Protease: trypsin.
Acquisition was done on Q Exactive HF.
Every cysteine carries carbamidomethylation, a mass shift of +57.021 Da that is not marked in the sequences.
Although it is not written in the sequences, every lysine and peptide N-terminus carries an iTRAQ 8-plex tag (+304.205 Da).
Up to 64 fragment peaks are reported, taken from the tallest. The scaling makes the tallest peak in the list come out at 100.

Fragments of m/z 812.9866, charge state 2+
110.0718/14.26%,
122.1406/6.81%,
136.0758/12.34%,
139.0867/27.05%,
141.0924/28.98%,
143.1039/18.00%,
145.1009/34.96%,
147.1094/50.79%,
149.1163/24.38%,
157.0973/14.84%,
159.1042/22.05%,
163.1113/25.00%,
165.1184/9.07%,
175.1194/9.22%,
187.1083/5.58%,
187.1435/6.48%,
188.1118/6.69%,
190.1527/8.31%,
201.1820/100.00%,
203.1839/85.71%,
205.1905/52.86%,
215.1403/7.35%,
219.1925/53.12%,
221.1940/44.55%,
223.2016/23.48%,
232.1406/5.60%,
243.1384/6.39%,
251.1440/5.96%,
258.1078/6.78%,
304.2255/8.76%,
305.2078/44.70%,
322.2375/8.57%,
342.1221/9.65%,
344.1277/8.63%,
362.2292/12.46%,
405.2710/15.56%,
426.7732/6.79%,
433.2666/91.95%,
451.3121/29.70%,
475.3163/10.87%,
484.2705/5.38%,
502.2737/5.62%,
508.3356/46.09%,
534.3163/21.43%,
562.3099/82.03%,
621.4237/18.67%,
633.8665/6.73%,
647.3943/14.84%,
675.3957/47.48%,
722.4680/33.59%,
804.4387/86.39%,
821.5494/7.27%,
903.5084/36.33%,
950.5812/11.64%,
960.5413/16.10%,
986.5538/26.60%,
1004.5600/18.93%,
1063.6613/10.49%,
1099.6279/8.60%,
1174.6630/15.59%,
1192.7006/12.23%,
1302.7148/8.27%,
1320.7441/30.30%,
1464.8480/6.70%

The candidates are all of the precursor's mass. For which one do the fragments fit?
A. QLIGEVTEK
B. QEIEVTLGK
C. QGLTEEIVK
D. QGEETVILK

The answer is QEIEVTLGK, option B. Count the b and y ions that match: 4 for A, 15 for B, 4 for C and 4 for D.

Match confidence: almost certain
Peak assignments: 433.2666 -> b1; 804.4387 -> b4; 562.3099 -> b2; 675.3957 -> b3; 508.3356 -> y2; 903.5084 -> b5; 722.4680 -> y4; 451.3121 -> y1; 986.5538 -> b6-H2O; 534.3163 -> a2; 1004.5600 -> b6; 621.4237 -> y3; 1174.6630 -> b8; 405.2710 -> a1; 647.3943 -> a3; 1192.7006 -> y8; 950.5812 -> y6; 1063.6613 -> y7; 1099.6279 -> b7-H2O; 215.1403 -> internal TL; 821.5494 -> y5; 187.1435 -> internal TL-CO